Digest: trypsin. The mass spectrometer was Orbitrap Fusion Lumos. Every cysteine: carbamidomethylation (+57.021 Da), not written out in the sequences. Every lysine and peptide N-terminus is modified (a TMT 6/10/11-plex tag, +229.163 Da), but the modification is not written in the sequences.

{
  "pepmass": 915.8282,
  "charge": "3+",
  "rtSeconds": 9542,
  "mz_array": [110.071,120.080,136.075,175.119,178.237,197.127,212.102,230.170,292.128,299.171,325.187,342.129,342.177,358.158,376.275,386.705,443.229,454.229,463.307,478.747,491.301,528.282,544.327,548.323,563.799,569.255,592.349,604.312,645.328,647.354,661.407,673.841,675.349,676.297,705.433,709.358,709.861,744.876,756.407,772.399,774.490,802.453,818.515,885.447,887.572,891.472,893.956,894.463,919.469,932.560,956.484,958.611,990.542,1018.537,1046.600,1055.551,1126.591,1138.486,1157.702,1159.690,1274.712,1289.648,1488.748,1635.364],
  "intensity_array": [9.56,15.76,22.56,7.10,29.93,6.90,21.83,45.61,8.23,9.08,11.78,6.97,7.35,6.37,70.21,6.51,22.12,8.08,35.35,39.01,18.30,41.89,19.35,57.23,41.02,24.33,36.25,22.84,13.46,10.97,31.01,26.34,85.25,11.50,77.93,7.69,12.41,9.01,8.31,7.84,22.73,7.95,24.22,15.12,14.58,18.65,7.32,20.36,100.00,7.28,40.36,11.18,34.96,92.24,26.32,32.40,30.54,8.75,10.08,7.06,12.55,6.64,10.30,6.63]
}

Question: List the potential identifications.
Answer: DTGTAPFVPNLEDINNILESK
Chance of being right: 0.99

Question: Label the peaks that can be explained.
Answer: 376.275 y1, 463.307 y2, 592.349 y3, 705.433 y4, 818.515 y5, 932.560 y6, 1046.600 y7, 1159.690 y8, 1274.712 y9, 604.312 b4, 675.349 b5, 772.399 b6, 919.469 b7, 1018.537 b8, 647.354 a5, 891.472 a7, 990.542 a8, 197.127 VP internal, 212.102 PN internal, 325.187 PNL internal, 342.177 INN internal, 358.158 LED internal, 454.229 PNLE internal, 569.255 PNLED internal, 120.080 F immonium, 230.170 whole tag

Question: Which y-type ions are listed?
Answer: y1, y2, y3, y4, y5, y6, y7, y8 and y9.

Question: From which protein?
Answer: Cordon-bleu ubiquitin-like domain-containing protein (COBLL1, A0ABI7ZK83), residues 962 to 982.

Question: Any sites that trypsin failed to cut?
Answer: Zero missed sites.